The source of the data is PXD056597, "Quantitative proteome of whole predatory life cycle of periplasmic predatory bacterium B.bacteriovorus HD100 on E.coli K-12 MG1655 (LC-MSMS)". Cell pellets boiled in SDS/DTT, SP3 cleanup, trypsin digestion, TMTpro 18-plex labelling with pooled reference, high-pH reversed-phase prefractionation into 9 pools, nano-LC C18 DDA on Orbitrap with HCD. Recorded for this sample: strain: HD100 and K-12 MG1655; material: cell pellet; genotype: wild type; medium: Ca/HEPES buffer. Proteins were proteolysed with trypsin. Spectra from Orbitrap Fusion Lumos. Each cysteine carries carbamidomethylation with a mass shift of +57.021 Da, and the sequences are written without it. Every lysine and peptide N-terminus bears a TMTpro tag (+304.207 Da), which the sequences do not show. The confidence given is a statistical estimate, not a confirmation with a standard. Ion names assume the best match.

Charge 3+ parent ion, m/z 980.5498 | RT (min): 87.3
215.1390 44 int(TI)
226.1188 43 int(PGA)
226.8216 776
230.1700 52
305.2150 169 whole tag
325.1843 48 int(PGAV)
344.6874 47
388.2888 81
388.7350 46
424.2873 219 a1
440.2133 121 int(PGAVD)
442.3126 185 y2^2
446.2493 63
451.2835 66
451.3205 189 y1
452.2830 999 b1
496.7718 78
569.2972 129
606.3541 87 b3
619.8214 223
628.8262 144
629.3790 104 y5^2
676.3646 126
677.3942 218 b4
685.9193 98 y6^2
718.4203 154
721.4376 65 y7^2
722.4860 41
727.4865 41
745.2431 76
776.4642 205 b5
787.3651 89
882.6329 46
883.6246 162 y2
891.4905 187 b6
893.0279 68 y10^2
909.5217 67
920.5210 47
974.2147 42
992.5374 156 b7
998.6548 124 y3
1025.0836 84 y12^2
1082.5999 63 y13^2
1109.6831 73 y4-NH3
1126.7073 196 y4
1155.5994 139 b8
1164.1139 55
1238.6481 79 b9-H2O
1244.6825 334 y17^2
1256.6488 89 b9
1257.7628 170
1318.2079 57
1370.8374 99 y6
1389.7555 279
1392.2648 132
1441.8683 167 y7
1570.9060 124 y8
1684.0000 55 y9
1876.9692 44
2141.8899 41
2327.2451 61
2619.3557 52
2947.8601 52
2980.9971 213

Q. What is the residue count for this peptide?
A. Number of residues: 18.

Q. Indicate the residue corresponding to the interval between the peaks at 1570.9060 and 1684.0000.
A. The gap amounts to 113.0940; the matching residue is leucine or isoleucine (L/I) at residue mass 113.0841.

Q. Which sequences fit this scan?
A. FPGAVDTYTIEALMQDKK [near certain, 99%]

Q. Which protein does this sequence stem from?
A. Proline--tRNA ligase (proS, Q6MIW2), residues 216 to 233.

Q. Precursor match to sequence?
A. Theory gives m/z 980.5505; the error is then -0.7 ppm.